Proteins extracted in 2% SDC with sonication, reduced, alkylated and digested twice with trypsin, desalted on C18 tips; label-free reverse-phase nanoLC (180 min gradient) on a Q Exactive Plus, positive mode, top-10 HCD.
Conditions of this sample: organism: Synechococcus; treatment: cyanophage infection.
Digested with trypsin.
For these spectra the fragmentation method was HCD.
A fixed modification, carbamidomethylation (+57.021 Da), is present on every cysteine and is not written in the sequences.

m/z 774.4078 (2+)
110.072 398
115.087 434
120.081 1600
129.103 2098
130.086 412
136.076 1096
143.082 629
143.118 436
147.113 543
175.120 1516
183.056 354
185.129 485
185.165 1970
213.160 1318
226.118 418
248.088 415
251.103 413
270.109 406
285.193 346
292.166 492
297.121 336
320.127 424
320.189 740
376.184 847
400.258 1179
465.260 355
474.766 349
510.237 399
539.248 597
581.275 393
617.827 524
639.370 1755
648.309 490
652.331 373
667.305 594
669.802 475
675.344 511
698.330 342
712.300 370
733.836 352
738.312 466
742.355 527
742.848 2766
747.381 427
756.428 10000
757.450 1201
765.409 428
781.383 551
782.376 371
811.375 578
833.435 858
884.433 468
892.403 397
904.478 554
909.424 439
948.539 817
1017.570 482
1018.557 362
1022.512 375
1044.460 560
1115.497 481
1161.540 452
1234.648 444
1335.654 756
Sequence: AAAAM[Oxidation]VLAGLAAN[Deamidated]GTTK - 50%
Annotation:
a2: 115.087
y1-H2O: 129.103
y1-NH3: 130.086
b2: 143.082
y1: 147.113
parent-H2O 2+: 765.409
y9: 833.435
y10: 904.478
y11: 1017.570